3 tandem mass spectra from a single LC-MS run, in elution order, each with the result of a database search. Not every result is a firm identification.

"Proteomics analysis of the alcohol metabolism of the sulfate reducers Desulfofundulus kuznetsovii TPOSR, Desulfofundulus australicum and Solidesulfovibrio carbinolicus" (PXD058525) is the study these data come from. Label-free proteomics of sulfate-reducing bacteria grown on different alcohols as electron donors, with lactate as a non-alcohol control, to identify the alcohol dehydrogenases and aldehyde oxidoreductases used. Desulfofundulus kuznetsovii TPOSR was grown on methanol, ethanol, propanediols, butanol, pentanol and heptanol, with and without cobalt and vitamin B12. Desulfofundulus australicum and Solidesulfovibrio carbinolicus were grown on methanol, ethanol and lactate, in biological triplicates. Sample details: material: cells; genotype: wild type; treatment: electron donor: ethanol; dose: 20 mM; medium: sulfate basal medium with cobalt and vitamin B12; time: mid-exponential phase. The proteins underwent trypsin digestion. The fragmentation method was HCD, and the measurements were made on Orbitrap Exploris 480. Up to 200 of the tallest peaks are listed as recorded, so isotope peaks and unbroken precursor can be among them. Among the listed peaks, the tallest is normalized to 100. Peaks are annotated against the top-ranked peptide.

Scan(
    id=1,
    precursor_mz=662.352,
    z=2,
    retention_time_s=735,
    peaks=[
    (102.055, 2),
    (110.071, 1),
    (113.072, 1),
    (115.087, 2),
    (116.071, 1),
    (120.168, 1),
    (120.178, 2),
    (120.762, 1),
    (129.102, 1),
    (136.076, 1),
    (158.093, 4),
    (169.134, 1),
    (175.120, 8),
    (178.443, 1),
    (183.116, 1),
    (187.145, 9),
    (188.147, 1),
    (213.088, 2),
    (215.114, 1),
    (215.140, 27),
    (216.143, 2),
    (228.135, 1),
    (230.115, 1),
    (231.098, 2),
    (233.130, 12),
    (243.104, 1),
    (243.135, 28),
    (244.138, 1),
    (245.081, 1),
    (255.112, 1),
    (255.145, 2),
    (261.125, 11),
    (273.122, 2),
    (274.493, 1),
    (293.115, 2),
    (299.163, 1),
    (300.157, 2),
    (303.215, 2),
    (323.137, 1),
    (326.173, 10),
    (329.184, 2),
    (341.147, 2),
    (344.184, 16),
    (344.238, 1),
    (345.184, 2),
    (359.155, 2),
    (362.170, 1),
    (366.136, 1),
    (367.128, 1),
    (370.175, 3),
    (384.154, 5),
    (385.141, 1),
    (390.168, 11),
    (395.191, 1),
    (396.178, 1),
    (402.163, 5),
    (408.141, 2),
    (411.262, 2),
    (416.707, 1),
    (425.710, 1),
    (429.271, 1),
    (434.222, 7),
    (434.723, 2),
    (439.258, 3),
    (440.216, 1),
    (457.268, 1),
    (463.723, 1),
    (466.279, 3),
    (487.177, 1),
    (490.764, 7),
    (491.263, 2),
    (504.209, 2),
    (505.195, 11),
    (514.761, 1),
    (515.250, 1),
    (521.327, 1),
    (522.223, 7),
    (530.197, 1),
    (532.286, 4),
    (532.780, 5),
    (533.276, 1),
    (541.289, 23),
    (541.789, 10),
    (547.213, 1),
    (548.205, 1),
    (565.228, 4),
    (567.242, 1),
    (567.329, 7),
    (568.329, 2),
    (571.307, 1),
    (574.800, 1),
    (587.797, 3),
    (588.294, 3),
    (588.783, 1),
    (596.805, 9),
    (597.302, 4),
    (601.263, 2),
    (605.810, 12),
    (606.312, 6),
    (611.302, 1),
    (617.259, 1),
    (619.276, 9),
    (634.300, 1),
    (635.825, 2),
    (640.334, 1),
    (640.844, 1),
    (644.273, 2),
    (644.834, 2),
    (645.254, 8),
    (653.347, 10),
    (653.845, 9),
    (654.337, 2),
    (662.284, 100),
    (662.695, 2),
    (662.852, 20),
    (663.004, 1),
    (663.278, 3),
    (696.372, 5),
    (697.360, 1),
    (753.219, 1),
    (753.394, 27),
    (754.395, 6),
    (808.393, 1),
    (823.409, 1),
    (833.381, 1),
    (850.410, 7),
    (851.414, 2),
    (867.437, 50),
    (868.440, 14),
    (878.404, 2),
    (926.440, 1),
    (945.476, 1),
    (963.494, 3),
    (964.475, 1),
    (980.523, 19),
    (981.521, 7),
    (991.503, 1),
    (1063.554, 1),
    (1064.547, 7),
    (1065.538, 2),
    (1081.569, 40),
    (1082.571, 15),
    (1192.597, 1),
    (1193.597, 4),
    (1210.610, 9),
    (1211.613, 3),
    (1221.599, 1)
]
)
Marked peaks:
  175.120 y1+
  303.215 y2+
  466.279 y3+
  567.329 y4+
  696.372 y5+
  753.394 y6+
  867.437 y7+
  434.222 y7++
  980.523 y8+
  490.764 y8++
  1081.569 y9+
  541.289 y9++
  1210.610 y10+
  605.810 y10++
  243.135 b2+
  344.184 b3+
  457.268 b4+
  571.307 b5+
  158.093 y1-NH3+
  850.410 y7-NH3+
  425.710 y7-NH3++
  963.494 y8-NH3+
  1063.554 y9-H2O+
  1064.547 y9-NH3+
  532.286 y9-H2O++
  532.780 y9-NH3++
  1192.597 y10-H2O+
  1193.597 y10-NH3+
  596.805 y10-H2O++
  326.173 b3-H2O+
  439.258 b4-H2O+
  611.302 b6-NH3+
  215.140 a2+
  429.271 a4+
  653.347 parent-H2O++
  213.088 internal ET-H2O
  228.135 internal LN
  231.098 internal ET
  329.184 internal TLN
  402.163 internal NGET
  102.055 imm E
  136.076 imm Y
  216.143 a2+ isotope
  244.138 b2+ isotope
  345.184 b3+ isotope
  434.723 y7++ isotope
  491.263 y8++ isotope
  541.789 y9++ isotope
  568.329 y4+ isotope
  597.302 y10-H2O++ isotope
  606.312 y10++ isotope
  653.845 parent-H2O++ isotope
  754.395 y6+ isotope
  851.414 y7-NH3+ isotope
  868.440 y7+ isotope
  981.521 y8+ isotope
  1082.571 y9+ isotope
  1211.613 y10+ isotope
Rank 1: IETLNGETYKR
Probability correct: 0.99
Precursor neutral mass: 1322.689 Da

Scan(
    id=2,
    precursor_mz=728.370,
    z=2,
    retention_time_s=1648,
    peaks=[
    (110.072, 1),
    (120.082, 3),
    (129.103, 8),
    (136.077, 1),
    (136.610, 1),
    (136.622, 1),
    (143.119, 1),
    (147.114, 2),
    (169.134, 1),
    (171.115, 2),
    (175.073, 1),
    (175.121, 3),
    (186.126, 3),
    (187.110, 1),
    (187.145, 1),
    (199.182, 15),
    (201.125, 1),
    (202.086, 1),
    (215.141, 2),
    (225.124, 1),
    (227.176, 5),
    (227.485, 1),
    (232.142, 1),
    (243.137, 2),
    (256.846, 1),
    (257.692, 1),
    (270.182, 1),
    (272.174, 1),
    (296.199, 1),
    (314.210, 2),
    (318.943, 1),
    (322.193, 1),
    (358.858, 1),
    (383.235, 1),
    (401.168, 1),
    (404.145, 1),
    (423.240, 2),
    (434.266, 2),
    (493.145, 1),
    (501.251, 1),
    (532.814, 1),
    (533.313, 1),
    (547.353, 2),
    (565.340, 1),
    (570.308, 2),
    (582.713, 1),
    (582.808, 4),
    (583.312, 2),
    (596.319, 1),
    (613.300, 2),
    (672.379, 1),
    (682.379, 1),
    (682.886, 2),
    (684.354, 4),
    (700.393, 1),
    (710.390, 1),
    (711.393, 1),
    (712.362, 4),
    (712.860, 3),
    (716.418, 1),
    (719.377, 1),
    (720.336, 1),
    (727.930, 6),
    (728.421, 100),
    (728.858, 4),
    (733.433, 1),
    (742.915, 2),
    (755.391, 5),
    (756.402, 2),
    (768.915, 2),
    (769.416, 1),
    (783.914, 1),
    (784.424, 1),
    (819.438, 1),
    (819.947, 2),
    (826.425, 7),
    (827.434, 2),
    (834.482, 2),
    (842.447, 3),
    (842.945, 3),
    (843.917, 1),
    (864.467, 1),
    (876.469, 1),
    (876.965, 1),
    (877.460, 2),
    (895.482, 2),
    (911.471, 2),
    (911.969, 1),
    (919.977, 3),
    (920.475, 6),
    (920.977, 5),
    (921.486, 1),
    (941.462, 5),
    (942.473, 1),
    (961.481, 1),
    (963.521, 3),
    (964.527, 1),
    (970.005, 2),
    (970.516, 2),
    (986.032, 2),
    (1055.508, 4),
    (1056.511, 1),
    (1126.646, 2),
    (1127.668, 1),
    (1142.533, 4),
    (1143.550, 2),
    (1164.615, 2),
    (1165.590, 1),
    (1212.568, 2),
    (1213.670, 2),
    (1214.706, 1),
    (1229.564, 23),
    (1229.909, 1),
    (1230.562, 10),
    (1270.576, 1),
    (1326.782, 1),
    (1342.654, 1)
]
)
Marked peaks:
  175.121 y1+
  322.193 y2+
  423.240 y3+
  570.308 y4+
  684.354 y5+
  755.391 y6+
  826.425 y7+
  941.462 y8+
  1055.508 y9+
  1142.533 y10+
  1229.564 y11+
  1342.654 y12+
  227.176 b2+
  314.210 b3+
  296.199 b3-H2O+
  383.235 b4-H2O+
  199.182 a2+
  719.377 parent-H2O++
  175.073 internal SS
  201.125 internal IS
  202.086 internal SN
  404.145 internal SSND
  120.082 imm F
  827.434 y7+ isotope
  942.473 y8+ isotope
  1056.511 y9+ isotope
  1230.562 y11+ isotope
Rank 1: LISSNDAANFTFR
Probability correct: 0.99
Precursor neutral mass: 1454.725 Da

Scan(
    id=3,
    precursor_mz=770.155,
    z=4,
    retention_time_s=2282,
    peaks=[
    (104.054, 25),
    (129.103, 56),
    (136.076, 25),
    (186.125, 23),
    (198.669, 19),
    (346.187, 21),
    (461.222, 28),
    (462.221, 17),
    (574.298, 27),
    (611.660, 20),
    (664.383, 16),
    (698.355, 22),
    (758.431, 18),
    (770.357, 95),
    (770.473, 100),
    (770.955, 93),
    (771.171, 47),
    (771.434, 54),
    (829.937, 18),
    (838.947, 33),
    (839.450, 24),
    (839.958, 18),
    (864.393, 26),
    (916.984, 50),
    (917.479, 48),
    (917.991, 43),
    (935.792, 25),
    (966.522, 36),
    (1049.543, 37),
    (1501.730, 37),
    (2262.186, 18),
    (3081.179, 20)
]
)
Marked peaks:
  346.187 y4+
  461.222 y5+
  574.298 y6+
  758.431 y8+
  838.947 b17++
  916.984 b19++
  611.660 b19+++
  966.522 b20++
  829.937 b17-H2O++
  104.054 imm M
  462.221 y5+ isotope
  839.450 b17++ isotope
  839.958 b17++ 2nd isotope
  917.479 b19++ isotope
Rank 1: ARPLSGDHLSILTNGGSVGVMAADALLDGGGR
Probability correct: 0.60
Precursor neutral mass: 3076.591 Da